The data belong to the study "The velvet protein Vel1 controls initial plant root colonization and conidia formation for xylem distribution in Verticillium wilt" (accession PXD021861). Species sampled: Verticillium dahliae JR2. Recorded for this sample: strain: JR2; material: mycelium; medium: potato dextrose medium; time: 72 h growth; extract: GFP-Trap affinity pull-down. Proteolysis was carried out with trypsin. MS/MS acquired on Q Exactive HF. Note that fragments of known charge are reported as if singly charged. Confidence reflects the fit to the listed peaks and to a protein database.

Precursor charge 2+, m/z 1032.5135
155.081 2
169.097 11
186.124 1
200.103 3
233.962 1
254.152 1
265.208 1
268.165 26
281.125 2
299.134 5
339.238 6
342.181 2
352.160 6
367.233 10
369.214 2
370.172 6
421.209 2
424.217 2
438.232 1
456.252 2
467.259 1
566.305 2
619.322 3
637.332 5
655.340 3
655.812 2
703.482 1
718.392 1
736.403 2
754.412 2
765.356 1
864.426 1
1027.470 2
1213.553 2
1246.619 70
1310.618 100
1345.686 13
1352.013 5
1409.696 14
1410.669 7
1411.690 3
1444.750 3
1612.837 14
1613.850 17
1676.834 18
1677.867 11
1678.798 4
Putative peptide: AGASTPAVVPWYVM[Oxidation]TSGPTR
ID confidence: strong, 90%
Modifications: oxidation on M14; Chemical formula: C92H142N24O28S; Monoisotopic mass: 2063.0146 Da; Bonds covered: 7 of 19; Neutral mass: 2063.012 Da
Fragment annotation: [(155.08, "int(GP)"), (169.10, "int(PA)"), (200.10, "b3"), (268.17, "int(PAV)"), (367.23, "int(PAVV)"), (369.21, "int(TPAV)"), (370.17, "b5-H2O"), (637.33, "b8-H2O"), (655.34, "b8"), (655.81, "y11 2+"), (736.40, "b9-H2O"), (754.41, "b9"), (765.36, "y7"), (864.43, "y8"), (1213.55, "y10"), (1246.62, "y11-CH4SO"), (1310.62, "y11"), (1345.69, "y12-CH4SO"), (1409.70, "y12"), (1444.75, "y13-CH4SO"), (1612.84, "y15-CH4SO"), (1613.85, "y15-CH4SO iso1"), (1676.83, "y15")]